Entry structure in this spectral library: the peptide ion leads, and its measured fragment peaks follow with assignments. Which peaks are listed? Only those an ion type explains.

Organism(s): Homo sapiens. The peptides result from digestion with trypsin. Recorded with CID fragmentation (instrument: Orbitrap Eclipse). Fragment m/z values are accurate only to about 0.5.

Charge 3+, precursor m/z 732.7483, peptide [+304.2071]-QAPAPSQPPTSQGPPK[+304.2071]
323.28 / 99 "y3^2"
451.30 / 54 "y1"
504.34 / 39 "b2"
548.32 / 44 "y2"
606.92 / 999 "y9^2"
645.43 / 168 "y3"
646.43 / 33 "y3 13C"
671.37 / 28 "y10^2"
672.37 / 241 "b4"
673.35 / 54 "b4 13C"
674.74 / 32 "b11-H2O^2"
702.41 / 223 "y4"
703.43 / 55 "y4 13C"
714.44 / 538 "y11^2"
762.97 / 257 "y12^2"
776.51 / 262 "b13^2"
830.50 / 41 "y5"
847.04 / 49 "y14^2"
984.49 / 573 "b7"
985.47 / 184 "b7 13C"
1212.57 / 44 "y9"
1551.68 / 57 "b13"
Confidence: 0.99

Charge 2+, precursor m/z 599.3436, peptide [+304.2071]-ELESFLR
434.24 / 308 "b1"
519.23 / 142 "a2"
522.33 / 997 "y4"
523.34 / 144 "y4 13C"
547.36 / 150 "b2"
590.40 / 365 "precursor-H2O^2"
676.34 / 999 "b3"
677.35 / 156 "b3 13C"
745.46 / 230 "b4-H2O"
763.40 / 214 "b4"
764.42 / 444 "y6"
765.43 / 133 "y6 13C"
892.48 / 163 "b5-H2O"
910.54 / 569 "b5"
911.58 / 133 "b5 13C"
1023.55 / 564 "b6"
1024.53 / 199 "b6 13C"
Confidence: 0.99

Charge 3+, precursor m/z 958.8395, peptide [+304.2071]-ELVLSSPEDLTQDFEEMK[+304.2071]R
434.32 / 305 "b1"
547.31 / 337 "b2"
646.51 / 436 "b3"
694.42 / 297 "b10^2"
759.49 / 394 "b4"
801.03 / 999 "y10^2"
846.45 / 316 "b5"
867.47 / 259 "y4"
915.62 / 344 "b6-H2O"
971.70 / 273 "y13^2"
1015.15 / 339 "y14^2"
1058.68 / 469 "y15^2"
1115.24 / 829 "y16^2"
1350.53 / 359 "b18^2"
Confidence: 0.99

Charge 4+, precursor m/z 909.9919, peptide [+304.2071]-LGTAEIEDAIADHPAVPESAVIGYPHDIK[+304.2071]
451.29 / 230 "y1"
457.45 / 256 "y5^2"
564.48 / 199 "y2"
567.45 / 129 "y7^2 or b8^2"
679.38 / 249 "y3"
776.50 / 177 "b5"
821.09 / 254 "b13^2"
835.74 / 139 "y21^3"
865.64 / 270 "y13^2"
954.70 / 999 "b16^2 or y24^3"
987.05 / 129 "b26^3"
999.27 / 599 "y16^2"
1025.42 / 204 "b27^3"
1063.07 / 164 "b28^3"
1067.74 / 157 "y17^2 or b18^2"
1074.14 / 159 "y28^3"
1133.60 / 271 "y7 or b8"
1137.83 / 129 "b20-H2O^2"
1146.87 / 277 "b20^2"
1160.61 / 380 "y19^2"
1196.35 / 327 "b21^2"
1252.91 / 238 "y21^2 or b22^2"
1281.43 / 227 "b23^2"
1362.93 / 403 "b24^2"
1503.80 / 172 "y11 or b12"
Confidence: 0.99